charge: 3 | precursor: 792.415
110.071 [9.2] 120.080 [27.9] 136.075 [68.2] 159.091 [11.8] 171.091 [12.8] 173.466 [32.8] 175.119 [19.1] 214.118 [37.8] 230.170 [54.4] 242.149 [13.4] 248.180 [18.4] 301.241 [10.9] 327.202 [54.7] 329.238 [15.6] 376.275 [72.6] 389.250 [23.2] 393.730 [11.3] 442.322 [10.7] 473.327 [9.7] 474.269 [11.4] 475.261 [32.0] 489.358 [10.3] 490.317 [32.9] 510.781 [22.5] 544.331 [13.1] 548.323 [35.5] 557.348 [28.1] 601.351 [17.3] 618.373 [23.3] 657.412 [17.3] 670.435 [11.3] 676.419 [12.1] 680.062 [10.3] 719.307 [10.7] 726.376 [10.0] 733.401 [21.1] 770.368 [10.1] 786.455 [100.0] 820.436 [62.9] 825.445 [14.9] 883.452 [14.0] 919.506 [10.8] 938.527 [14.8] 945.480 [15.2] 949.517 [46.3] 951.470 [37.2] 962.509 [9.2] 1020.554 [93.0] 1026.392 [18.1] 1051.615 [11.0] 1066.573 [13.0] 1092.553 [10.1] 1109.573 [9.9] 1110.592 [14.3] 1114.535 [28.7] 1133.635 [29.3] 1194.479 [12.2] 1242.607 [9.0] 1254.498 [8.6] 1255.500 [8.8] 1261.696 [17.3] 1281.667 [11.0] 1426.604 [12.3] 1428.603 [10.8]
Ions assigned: y_1 +K[TMT6plex] (376.275), y_2 +N (490.317), y_3 +Q (618.373), y_4 +D (733.401), y_5 +S (820.436), y_6 +M (951.470), y_7 +Y (1114.535), y_8 +Q (1242.607), b_3 +[TMT6plex]-LSN (544.331), b_4 +L (657.412), b_5 +E (786.455), b_6 +Y (949.517), b_7 +A (1020.554), b_8 +L (1133.635), b_9 +Q (1261.696), y_3-NH3 (601.351), internal-LQ (242.149), imm Y (136.075), intact tag (230.170)
Top candidate: [TMT6plex]-LSNLEYALQYMSDQNK[TMT6plex] (99%)
Modified residues: a TMT 6/10/11-plex tag on the N-terminus and a TMT 6/10/11-plex tag on K16
Formula: C99[13C]8H169N23[15N]2O33S
Calculated mass: 2374.2244 Da
Bond coverage: 13 of 15
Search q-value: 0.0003
Taxon: Chaetomium thermophilum
Observed mass: 2374.223 Da

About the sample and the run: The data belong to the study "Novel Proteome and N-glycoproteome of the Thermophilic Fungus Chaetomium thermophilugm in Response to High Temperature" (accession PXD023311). Species of origin: Thermochaetoides thermophila. Sample details: strain: CGMCC 3.17990; material: mycelium; medium: CCM medium; time: 3 days growth; temperature: 30, 50 and 55 °C mixed in one TMT set; fraction: 13. Proteolysis: trypsin. MS instrument: Q Exactive Plus | fragmentation: HCD.